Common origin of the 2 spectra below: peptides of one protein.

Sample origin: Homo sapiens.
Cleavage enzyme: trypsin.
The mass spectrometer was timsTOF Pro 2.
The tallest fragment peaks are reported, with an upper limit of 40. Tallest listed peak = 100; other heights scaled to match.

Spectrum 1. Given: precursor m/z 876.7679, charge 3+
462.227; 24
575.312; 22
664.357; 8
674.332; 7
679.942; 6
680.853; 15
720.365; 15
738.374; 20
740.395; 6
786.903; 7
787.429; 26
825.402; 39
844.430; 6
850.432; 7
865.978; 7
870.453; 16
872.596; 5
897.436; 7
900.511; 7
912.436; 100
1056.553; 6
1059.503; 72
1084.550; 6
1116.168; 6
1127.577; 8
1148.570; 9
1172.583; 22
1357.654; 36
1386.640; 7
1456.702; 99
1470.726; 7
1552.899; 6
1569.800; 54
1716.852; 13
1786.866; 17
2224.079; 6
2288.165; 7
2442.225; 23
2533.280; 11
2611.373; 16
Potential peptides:
1. GQFQGRPVSVWDVLFSSYLSEAR [firm]
Assigned peaks:
912.44,y8
1456.70,b13
1059.50,y9
1569.80,b14
825.40,y7
1357.65,b12
462.23,y4
575.31,y5
1172.58,y10
738.37,y6
1786.87,b16-NH3
870.45,b8
720.37,y6-H2O
1716.85,b15
1148.57,y20 2+
674.33,b6
850.43,b15-NH3 2+
1056.55,b10
1084.55,y19 2+

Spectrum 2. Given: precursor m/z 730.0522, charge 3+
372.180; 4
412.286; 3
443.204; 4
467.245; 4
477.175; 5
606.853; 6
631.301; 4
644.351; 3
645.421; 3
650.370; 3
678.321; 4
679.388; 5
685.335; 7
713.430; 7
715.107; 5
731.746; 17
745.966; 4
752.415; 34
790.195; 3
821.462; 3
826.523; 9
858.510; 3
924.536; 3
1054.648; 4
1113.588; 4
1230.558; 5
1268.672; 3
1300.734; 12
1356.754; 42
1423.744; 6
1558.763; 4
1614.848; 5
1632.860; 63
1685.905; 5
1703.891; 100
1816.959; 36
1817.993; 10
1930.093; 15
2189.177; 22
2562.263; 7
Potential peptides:
1. EELLAEFGSGTLDLPALTRR [firm]
Assigned peaks:
1703.89,y16
1632.86,y15
1356.75,y13
1816.96,y17
752.42,y14 2+
1930.09,y18
826.52,y7
713.43,y6
685.34,b6
606.85,y11 2+
1614.85,y15-H2O
1685.91,y16-H2O
372.18,b3
467.25,b4-H2O
1054.65,y9
650.37,y12 2+
924.54,y8-NH3

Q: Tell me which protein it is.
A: Epiplakin (EPPK1, P58107).